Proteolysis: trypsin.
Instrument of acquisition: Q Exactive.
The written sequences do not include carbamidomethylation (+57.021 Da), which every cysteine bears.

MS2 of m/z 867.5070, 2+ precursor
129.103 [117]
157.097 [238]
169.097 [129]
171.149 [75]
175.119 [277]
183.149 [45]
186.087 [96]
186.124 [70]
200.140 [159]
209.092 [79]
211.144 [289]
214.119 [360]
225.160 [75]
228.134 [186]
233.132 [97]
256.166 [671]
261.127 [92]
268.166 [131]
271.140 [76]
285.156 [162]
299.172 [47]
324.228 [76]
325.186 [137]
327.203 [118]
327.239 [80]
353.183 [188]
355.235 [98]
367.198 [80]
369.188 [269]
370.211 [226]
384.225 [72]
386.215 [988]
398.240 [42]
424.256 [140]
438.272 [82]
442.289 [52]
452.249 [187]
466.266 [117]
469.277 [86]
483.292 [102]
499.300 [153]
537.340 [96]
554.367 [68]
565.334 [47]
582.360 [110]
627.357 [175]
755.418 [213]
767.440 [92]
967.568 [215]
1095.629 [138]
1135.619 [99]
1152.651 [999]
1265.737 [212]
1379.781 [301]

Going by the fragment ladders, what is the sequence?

Precursor m/z 867.5070 at 2+ works out to 1732.999 Da neutral mass.

The y-ion series, read from the C-terminus, with a start of 19.018 (water plus a proton):
y1 175.119: +156.101 = R
y3 386.215: +211.096 = a gap, perhaps N + P
y4 499.300: +113.085 = L/I
y5 627.357: +128.057 = Q
y6 755.418: +128.061 = Q
y8 967.568: +212.150 = a gap, perhaps L/I + V
y9 1095.629: +128.061 = Q
y10 1152.651: +57.022 = G
y11 1265.737: +113.086 = L/I
y12 1379.781: +114.044 = N
Mass difference, last y ion to MH+: 354.23 = a gap (residues unknown)

b ions, from the N-terminus, starting at a proton (1.007):
b ion 157.097: +156.090 = a gap, perhaps R, or G + V
b ion 256.166: +99.069 = V
b ion 355.235: +99.069 = V
b ion 469.277: +114.042 = N
b ion 582.360: +113.083 = L/I
b ion 767.440: +185.080 = a gap, perhaps A + N, or G + Q

So far the sequence reads [156.090 Da]VVNLGQ[212.150 Da]QQL[211.096 Da]R, with masses in place of the unread parts. L is written for L/I.

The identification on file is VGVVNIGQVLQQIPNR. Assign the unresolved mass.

VG weighs 156.090, for the gap of 156.090.
VL weighs 212.152, for the gap of 212.150.
PN weighs 211.096, for the gap of 211.096.
Total: 1732.995 Da calculated, 1732.999 Da from the precursor.

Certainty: secure
Annotated peaks: 175.119 y1 +R | 386.215 y3 +PN | 499.300 y4 +I | 627.357 y5 +Q | 755.418 y6 +Q | 967.568 y8 +VL | 1095.629 y9 +Q | 1152.651 y10 +G | 1265.737 y11 +I | 1379.781 y12 +N | 157.097 b2 +VG | 256.166 b3 +V | 355.235 b4 +V | 469.277 b5 +N | 582.360 b6 +I | 767.440 b8 +GQ | 369.188 y3-NH3 | 1135.619 y10-NH3 | 452.249 b5-NH3 | 565.334 b6-NH3 | 129.103 a2 | 327.239 a4 | 554.367 a6 | 183.149 int(IP-CO) | 186.087 int(GQ) | 186.124 int(VN-CO) | 200.140 int(NI-CO) | 211.144 int(IP) | 214.119 int(VN) | 228.134 int(NI) | 285.156 int(NIG) | 299.172 int(IGQ) | 325.186 int(IPN) | 327.203 int(VNI) | 370.211 int(LQQ) | 384.225 int(VNIG) | 398.240 int(IGQV) | 483.292 int(LQQI)